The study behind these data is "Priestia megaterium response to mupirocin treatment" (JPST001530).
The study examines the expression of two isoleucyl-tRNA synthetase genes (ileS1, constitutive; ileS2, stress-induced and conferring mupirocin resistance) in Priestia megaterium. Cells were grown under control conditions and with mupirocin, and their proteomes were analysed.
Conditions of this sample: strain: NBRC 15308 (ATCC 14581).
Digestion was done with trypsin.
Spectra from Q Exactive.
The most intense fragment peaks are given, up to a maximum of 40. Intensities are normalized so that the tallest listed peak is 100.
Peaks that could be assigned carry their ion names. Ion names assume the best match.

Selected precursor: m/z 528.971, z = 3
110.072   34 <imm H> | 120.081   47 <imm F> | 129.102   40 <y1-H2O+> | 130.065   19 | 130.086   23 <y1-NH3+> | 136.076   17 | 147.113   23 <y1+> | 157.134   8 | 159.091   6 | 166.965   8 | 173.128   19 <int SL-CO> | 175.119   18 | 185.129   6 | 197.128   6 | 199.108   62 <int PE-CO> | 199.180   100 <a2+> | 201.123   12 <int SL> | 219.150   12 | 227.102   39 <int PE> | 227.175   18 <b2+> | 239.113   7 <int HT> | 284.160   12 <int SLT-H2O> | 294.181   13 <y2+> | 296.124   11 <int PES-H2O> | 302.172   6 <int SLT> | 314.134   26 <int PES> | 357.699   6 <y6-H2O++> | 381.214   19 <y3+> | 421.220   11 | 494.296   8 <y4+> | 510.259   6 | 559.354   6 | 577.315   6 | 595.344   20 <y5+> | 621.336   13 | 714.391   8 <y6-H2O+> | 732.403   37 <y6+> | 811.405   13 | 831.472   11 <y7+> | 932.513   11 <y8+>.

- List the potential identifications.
  LLPESLTVHTLSFK
Estimated confidence: near certain

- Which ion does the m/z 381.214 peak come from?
  m/z 381.214 = y3+; the last 3 residues (SFK), charge 1+.

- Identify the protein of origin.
  Coproporphyrinogen dehydrogenase HemZ (hemZ, A0A0B6ADV0), residues 358 to 371.

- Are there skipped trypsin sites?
  No site was missed.

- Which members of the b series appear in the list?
  b2.